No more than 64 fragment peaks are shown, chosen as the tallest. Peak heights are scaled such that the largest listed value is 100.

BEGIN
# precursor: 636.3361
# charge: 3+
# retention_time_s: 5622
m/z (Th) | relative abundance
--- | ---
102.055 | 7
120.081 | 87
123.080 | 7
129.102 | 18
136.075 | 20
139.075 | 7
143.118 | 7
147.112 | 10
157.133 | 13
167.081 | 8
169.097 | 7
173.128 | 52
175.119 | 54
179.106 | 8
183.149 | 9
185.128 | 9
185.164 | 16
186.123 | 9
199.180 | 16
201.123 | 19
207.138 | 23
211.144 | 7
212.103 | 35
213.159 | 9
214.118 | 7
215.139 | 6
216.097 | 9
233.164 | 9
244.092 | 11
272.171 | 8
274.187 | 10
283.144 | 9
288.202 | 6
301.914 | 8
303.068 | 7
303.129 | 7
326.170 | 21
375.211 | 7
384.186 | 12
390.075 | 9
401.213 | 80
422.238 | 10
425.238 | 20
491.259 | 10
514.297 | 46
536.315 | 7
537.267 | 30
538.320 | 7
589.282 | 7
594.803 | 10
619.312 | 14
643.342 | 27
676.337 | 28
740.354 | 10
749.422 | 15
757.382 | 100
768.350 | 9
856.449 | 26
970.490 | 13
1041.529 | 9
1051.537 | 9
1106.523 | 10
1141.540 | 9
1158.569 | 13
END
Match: PNPLDVISTNVNEIPER (prob. 99%)
Mods: none | Formula: C82H135N23O29 | Monoisotopic mass: 1905.9796 Da | Intensity explained: 63% | Bonds covered: 11 of 16 | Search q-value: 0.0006 | Protein match: Hemicentin-1 (HMCN1, A0A2B4SKM3) | Precursor neutral mass: 1905.986 Da | Peptide ends: one end was not made by the enzyme | Stretches of unproven order: P1-N2, P3-L4, V6-I7, S8-T9, P15-E16
Ions assigned: {"757.382": "y6", "401.213": "y3", "175.119": "y1", "173.128": "IS-CO internal", "514.297": "y4", "212.103": "b2", "537.267": "b5", "643.342": "y5", "856.449": "y7", "326.170": "PLD internal", "425.238": "PLDV internal", "201.123": "IS internal", "185.164": "VI-CO internal", "749.422": "b7", "619.312": "b6-NH3", "970.490": "y8", "1158.569": "y10", "384.186": "y3-NH3", "244.092": "NE internal", "740.354": "y6-NH3", "422.238": "b4", "216.097": "TN internal", "213.159": "VI internal", "183.149": "PL-CO internal", "1141.540": "y10-NH3", "1051.537": "b10", "186.123": "NV-CO internal", "303.129": "STN internal", "211.144": "PL internal", "538.320": "PLDVI internal", "102.055": "imm. E", "214.118": "NV internal"}

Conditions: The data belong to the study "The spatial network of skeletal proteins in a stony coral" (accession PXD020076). Organism: Stylophora pistillata. Sample conditions: material: skeleton (cleaned skeletal powder); treatment: BS3 cross-linking; extract: EDTA-insoluble skeletal organic matrix. Proteolytic enzyme: trypsin. The mass spectrometer was Q Exactive HF.